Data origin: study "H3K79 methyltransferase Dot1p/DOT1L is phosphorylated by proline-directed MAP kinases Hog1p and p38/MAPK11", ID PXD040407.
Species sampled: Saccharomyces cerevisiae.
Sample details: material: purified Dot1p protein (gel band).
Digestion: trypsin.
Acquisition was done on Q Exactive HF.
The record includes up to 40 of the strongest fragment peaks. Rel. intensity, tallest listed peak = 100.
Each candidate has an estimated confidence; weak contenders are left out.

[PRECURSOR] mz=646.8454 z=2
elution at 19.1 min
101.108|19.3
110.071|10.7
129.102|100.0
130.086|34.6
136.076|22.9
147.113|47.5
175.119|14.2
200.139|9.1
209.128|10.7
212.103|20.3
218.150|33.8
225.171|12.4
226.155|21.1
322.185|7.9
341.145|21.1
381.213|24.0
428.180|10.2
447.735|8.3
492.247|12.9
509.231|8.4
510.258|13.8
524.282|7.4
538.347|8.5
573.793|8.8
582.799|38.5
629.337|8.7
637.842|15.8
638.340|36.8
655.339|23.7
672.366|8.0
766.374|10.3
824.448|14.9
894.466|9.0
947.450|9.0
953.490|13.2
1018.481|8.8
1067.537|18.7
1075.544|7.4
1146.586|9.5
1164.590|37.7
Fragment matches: y1 = 147.113, y2 = 218.150, y3 = 381.213, y4 = 510.258, y7 = 824.448, y8 = 953.490, y9 = 1067.537, y10 = 1164.590, y10(2+) = 582.799, b2 = 226.155, b6 = 655.339, b9 = 1075.544, b10 = 1146.586, b10(2+) = 573.793, y1-18 = 129.102, y1-17 = 130.086, y2-18 = 200.139, y4-18 = 492.247, b2-17 = 209.128, b3-18 = 322.185, b8-18 = 894.466, b8-18(2+) = 447.735, a1 = 101.108, prec-18(2+) = 637.842, internal-PN = 212.103, internal-PNE = 341.145, internal-PNES = 428.180, immonium Y = 136.076
Proposed sequence: KPNESVKEYAK - almost certain
Modified residues: none
Precursor error: -0.7 ppm
Matched intensity: 81%
Backbone bonds with an ion: 9 of 10
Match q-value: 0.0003
Protein match: Serine/threonine-protein kinase HRK1 (HRK1, Q08732)
Location: 250-260
Observed mass: 1291.676 Da
Order not shown by the fragments: S5-V6